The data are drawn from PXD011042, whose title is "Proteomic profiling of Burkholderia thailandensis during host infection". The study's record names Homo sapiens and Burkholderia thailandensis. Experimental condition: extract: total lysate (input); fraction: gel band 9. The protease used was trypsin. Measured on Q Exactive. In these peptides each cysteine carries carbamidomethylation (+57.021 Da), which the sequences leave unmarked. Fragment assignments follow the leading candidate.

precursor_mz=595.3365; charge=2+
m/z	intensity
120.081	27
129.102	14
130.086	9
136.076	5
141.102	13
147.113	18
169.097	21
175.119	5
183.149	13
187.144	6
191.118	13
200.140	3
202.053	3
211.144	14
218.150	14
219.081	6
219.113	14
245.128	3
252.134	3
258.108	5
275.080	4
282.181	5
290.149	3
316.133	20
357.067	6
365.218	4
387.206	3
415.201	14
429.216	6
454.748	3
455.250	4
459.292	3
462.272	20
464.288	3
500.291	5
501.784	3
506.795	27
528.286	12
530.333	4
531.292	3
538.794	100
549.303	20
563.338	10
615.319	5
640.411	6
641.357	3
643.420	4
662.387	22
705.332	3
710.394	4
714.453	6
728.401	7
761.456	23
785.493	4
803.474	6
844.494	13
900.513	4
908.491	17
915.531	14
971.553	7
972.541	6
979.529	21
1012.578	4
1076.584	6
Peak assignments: 538.794 is y10 2+ | 506.795 is y10-CH4SO 2+ | 120.081 is Imm-F | 761.456 is y7 | 662.387 is y6 | 979.529 is y9 | 169.097 is internal PA | 462.272 is y4 | 549.303 is y5 | 316.133 is internal PAM[+15.9949] | 147.113 is y1 | 908.491 is y8 | 219.113 is internal FA | 129.102 is y1-H2O | 915.531 is y9-CH4SO | 415.201 is internal PAM[+15.9949]V | 211.144 is b2 | 218.150 is y2 | 183.149 is a2 | 844.494 is y8-CH4SO | 191.118 is internal FA-CO | 141.102 is internal PA-CO | 528.286 is b5 | 563.338 is parent-CH4SO 2+ | 130.086 is y1-NH3 | 728.401 is b7 | 1076.584 is y10 | 429.216 is b4 | 219.081 is internal AM[+15.9949] | 500.291 is a5 | 615.319 is internal PAM[+15.9949]VIS | 282.181 is b3 | 1012.578 is y10-CH4SO | 365.218 is y3 | 710.394 is b7-H2O | 455.250 is y8 2+ isotope | 454.748 is y8 2+ | 200.140 is y2-H2O | 464.288 is b5-CH4SO | 531.292 is y5-H2O | 245.128 is internal PF
Ranking:
1) IPAM[+15.9949]VISPFAK	very strong
Precursor mass error: +0.7 ppm
Matched intensity: 85%
Cleavages seen: 10 of 10
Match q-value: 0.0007
Precursor neutral mass: 1188.658 Da
Residues the ladder does not order: none